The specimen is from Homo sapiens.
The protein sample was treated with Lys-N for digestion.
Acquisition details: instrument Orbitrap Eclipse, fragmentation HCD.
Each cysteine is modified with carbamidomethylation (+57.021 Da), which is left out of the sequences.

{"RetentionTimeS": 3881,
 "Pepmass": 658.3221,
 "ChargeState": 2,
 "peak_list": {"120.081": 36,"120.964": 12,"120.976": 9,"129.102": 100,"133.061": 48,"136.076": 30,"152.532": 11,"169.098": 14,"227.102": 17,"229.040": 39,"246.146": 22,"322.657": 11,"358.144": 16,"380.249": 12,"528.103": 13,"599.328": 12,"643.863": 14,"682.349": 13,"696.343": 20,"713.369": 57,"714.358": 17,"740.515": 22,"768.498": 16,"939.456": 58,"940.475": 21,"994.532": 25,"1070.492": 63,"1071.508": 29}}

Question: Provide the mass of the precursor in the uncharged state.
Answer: Take the m/z, subtract 1.00728, multiply what remains by 2, and you get 1314.630 Da.

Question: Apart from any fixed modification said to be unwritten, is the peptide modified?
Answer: No, none.

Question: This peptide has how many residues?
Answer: The peptide has 11 residues.

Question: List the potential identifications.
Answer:
1. KPMEINPEMLN, confident, 99%

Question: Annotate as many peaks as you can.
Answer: 133.061 = y1, 246.146 = y2, 599.328 = b5, 713.369 = b6, 939.456 = b8, 1070.492 = b9, 696.343 = b6-NH3, 358.144 = internal-PME

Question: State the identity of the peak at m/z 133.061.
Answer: The peak at m/z 133.061 belongs to y1, i.e. the last residue (N), charge 1+.